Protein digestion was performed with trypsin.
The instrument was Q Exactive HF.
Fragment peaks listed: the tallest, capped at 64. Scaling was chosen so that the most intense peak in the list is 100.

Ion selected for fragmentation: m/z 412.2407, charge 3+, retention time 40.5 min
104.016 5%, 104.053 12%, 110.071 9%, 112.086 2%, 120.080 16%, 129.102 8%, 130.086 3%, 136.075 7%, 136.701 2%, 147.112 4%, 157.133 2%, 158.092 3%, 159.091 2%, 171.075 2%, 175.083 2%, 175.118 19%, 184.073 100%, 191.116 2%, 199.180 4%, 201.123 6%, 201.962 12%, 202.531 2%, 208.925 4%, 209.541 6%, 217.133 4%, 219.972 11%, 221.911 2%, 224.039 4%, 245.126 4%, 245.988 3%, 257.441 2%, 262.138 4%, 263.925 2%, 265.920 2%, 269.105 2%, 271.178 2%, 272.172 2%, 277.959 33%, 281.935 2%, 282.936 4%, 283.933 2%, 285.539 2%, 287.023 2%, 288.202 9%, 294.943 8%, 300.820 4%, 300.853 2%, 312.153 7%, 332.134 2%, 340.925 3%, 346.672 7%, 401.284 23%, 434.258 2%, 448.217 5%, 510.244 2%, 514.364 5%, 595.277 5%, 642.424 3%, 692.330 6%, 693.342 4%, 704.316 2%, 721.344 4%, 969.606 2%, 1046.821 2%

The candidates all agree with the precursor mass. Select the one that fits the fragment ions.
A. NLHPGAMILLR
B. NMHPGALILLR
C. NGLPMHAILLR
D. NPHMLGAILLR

Candidate D. A count of matched b and y ions gives 5 for A, 5 for B, 5 for C and 7 for D.

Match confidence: 99%
Peaks accounted for: 104.053 imm. M, 110.071 imm. H, 112.086 imm. R-NH3, 158.092 y1-NH3, 175.083 b3 2+, 175.118 y1, 271.178 y2-NH3, 288.202 y2, 332.134 b3-NH3, 401.284 y3, 514.364 y4, 642.424 y6, 693.342 a7, 704.316 b7-NH3, 721.344 b7